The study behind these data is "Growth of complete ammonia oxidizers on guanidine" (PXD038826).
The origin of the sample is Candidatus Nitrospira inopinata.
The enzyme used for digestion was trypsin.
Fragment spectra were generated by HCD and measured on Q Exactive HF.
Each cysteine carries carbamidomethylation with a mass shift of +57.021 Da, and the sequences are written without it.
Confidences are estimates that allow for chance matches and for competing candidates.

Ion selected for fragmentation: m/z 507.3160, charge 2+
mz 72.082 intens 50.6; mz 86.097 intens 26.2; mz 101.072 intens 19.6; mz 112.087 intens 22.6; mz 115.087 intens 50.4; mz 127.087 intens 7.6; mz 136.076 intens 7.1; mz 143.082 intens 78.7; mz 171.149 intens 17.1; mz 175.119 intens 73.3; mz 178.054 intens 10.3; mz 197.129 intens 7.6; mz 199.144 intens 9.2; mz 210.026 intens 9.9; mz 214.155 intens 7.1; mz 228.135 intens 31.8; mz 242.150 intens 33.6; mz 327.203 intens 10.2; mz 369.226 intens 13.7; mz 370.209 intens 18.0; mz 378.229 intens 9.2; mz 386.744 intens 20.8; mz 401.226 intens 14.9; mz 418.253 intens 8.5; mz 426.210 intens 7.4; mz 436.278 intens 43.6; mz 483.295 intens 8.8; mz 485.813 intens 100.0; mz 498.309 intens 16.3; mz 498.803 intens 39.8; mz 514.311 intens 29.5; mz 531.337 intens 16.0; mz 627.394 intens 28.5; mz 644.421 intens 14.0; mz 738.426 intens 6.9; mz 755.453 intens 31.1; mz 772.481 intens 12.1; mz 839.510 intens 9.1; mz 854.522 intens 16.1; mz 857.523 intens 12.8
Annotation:
  175.119 y1 +R
  418.253 y3 +SR
  531.337 y4 +L
  644.421 y5 +I
  772.481 y6 +Q
  386.744 y6 2+
  436.278 y7 2+ +V
  143.082 b1 +[Carbamyl]-V
  242.150 b2 +V
  370.209 b3 +Q
  483.295 b4 +I
  839.510 b7 +LSR
  401.226 y3-NH3
  514.311 y4-NH3
  627.394 y5-NH3
  755.453 y6-NH3
  378.229 y6-NH3 2+
  854.522 y7-NH3
  115.087 a1
  214.155 a2
  498.309 p-H2O 2+
  498.803 p-NH3 2+
  228.135 internal VQ
  72.082 imm V
  86.097 imm L/I
  101.072 imm Q
  112.087 imm R-NH3
Call: [Carbamyl]-VVQILSRR
Assignment confidence: 0.90
Modifications: carbamylation on the N-terminus | Theoretical neutral mass: 1012.6142 Da | Bonds covered: 6 of 7 | Taxon: Candidatus Nitrospira | Observed mass: 1012.617 Da | Order not fixed by the main ion series: S6-R7